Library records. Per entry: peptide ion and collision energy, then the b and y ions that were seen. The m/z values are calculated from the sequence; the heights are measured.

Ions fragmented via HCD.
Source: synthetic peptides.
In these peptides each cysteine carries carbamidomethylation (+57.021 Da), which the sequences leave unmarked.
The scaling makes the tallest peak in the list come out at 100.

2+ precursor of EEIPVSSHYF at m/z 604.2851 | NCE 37
166.09 = 5 "y1+"
259.09 = 100 "b2+"
329.15 = 10 "y2+"
372.18 = 1 "b3+"
418.70 = 13 "y7++"
466.21 = 26 "y3+"
553.24 = 8 "y4+"
640.27 = 25 "y5+"
739.34 = 13 "y6+"
836.39 = 34 "y7+"
949.48 = 2 "y8+"

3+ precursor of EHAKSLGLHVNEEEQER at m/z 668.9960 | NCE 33
175.12 = 21 "y1+"
267.11 = 66 "b2+"
304.16 = 3 "y2+"
338.15 = 23 "b3+"
432.22 = 11 "y3+"
466.24 = 3 "b4+"
487.26 = 17 "b9++"
536.80 = 3 "b10++"
561.26 = 14 "y4+"
585.26 = 22 "y9++"
593.82 = 3 "b11++"
670.32 = 10 "y11++"
690.31 = 19 "y5+"
723.38 = 3 "b7+"
726.86 = 6 "y12++"
770.37 = 25 "y13++"
834.42 = 24 "y14++"
836.46 = 8 "b8+"
869.94 = 40 "y15++"
933.39 = 100 "y7+"
973.52 = 2 "b9+"
1032.46 = 63 "y8+"
1169.52 = 27 "y9+"
1282.60 = 3 "y10+"
1339.62 = 7 "y11+"
1539.74 = 2 "y13+"

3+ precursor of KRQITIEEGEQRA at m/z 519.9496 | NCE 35
246.16 = 11 "y2+"
263.68 = 6 "b4++"
280.64 = 3 "y5++"
285.20 = 3 "b2+"
314.20 = 21 "b5++"
345.16 = 1 "y6++"
370.74 = 21 "b6++"
374.21 = 47 "y3+"
409.69 = 1 "y7++"
413.26 = 8 "b3+"
435.26 = 20 "b7++"
499.79 = 13 "b8++"
503.26 = 14 "y4+"
526.35 = 18 "b4+"
528.30 = 3 "b9++"
560.28 = 100 "y5+"
592.82 = 2 "b10++"
627.39 = 30 "b5+"
689.32 = 79 "y6+"
715.37 = 3 "y12++"
740.48 = 16 "b6+"
818.36 = 76 "y7+"
869.52 = 12 "b7+"
931.45 = 14 "y8+"
998.56 = 2 "b8+"
1032.50 = 3 "y9+"

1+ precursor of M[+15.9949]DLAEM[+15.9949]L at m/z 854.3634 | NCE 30
132.10 = 3 "y1+"
263.07 = 70 "b2+"
279.14 = 49 "y2+"
376.15 = 100 "b3+"
408.18 = 14 "y3+"
447.19 = 34 "b4+"
479.22 = 10 "y4+"
576.23 = 22 "b5+"
723.27 = 5 "b6+"

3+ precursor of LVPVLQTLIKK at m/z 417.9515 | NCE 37
147.11 = 54 "y1+"
194.65 = 2 "y3++"
213.16 = 65 "b2+"
251.19 = 2 "y4++"
275.21 = 100 "y2+"
301.72 = 2 "y5++"
310.21 = 54 "b3+"
365.74 = 2 "y6++"
388.29 = 56 "y3+"
409.28 = 7 "b4+"
422.29 = 9 "y7++"
471.82 = 3 "y8++"
501.38 = 25 "y4+"
520.35 = 8 "y9++"
602.42 = 51 "y5+"
650.42 = 2 "b6+"
730.48 = 29 "y6+"
843.57 = 70 "y7+"
942.63 = 21 "y8+"

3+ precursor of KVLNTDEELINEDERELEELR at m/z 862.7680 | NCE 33
175.12 = 57 "y1+"
228.17 = 21 "b2+"
288.20 = 81 "y2+"
341.25 = 19 "b3+"
417.25 = 17 "y3+"
455.30 = 3 "b4+"
472.76 = 9 "y7++"
537.28 = 62 "y8++"
546.29 = 5 "y4+"
556.35 = 3 "b5+"
594.80 = 10 "y9++"
659.37 = 7 "y5+"
671.37 = 7 "b6+"
716.34 = 16 "y11++"
772.88 = 14 "y12++"
788.41 = 10 "y6+"
800.41 = 3 "b7+"
829.42 = 28 "y13++"
893.94 = 28 "y14++"
929.46 = 9 "b8+"
958.47 = 53 "y15++"
1015.98 = 33 "y16++"
1042.54 = 3 "b9+"
1066.50 = 36 "y17++"
1073.56 = 12 "y8+"
1123.52 = 59 "y18++"
1150.05 = 5 "b19++"
1155.63 = 3 "b10+"
1180.07 = 100 "y19++"
1229.60 = 26 "y20++"

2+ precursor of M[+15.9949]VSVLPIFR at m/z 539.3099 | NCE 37
175.12 = 15 "y1+"
247.11 = 25 "b2+"
266.67 = 3 "y4++"
322.19 = 4 "y2+"
334.14 = 9 "b3+"
435.27 = 2 "y3+"
532.32 = 54 "y4+"
645.41 = 27 "y5+"
744.48 = 21 "y6+"
831.51 = 100 "y7+"
930.58 = 9 "y8+"